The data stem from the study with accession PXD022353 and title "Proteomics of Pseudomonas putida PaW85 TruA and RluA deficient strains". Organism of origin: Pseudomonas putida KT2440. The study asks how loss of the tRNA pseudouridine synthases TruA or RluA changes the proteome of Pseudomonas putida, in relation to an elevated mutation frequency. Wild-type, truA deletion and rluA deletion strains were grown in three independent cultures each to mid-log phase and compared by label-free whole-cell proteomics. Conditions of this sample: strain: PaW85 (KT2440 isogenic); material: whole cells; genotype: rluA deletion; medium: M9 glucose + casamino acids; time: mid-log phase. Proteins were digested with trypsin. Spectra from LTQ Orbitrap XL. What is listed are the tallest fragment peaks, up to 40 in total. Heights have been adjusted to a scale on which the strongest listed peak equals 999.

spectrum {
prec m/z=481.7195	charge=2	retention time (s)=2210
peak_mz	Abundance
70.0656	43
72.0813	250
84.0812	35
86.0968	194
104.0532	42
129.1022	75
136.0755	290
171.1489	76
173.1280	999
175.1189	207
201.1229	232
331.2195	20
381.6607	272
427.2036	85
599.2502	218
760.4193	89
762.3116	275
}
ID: SLYGDHDR
Reliability: near certain
Mods: none
Molecular formula: C40H59N13O15
Theoretical neutral mass: 961.4254 Da
Error: -0.9 ppm
Explained intensity: 81%
Cleavages seen: 4 of 7
From protein: Acetyl-coenzyme A synthetase 1 (acsA1, Q88EH6)
Taxon: Pseudomonas putida
Neutral mass: 961.424 Da
Residues the ladder does not order: S1-L2, G4-D5, H6-D7
Annotation: 175.12 [y1+], 427.20 [y3+], 599.25 [y5+], 762.31 [y6+], 381.66 [y6++], 201.12 [b2+], 173.13 [a2+], 86.10 [imm L/I], 136.08 [imm Y]